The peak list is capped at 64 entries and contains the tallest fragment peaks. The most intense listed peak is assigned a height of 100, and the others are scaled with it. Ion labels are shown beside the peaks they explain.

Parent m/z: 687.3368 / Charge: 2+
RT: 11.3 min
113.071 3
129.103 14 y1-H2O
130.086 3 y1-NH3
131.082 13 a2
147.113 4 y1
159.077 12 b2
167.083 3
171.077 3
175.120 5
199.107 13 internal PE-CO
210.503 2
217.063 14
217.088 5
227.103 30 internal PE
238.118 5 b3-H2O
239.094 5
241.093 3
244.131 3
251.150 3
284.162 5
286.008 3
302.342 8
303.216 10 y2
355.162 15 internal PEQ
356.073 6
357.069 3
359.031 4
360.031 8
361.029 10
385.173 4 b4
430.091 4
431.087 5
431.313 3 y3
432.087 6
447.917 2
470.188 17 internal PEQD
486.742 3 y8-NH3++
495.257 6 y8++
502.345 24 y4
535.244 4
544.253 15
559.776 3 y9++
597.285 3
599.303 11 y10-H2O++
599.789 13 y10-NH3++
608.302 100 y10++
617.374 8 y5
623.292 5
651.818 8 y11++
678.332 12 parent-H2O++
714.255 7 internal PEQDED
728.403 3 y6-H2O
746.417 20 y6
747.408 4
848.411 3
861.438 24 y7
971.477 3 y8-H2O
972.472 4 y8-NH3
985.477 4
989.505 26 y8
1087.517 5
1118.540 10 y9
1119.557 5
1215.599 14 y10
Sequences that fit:
1. ASPEQDEDAKRK	0.99
Monoisotopic mass: 1372.6583 Da | Precursor error: +0.6 ppm | Bond coverage: 11 of 11 | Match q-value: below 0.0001 | Precursor neutral mass: 1372.659 Da | Stretches of unproven order: none

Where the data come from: Organism(s): Giardia duodenalis assemblage B. The study tests how stable transfection with a plasmid expressing a foreign gene (E. coli glucuronidase A, GusA, with a puromycin resistance marker) changes the whole proteome of Giardia lamblia WBC6 trophozoites. Untransfected and GusA-transfected trophozoites were compared by label-free shotgun proteomics with three biological replicates each and three repeat injections. Sample conditions: strain: WBC6; material: trophozoites; genotype: wild type (untransfected); medium: modified TYI-S-33. Protease for the digest: trypsin. MS/MS on Q Exactive HF, fragmentation by HCD.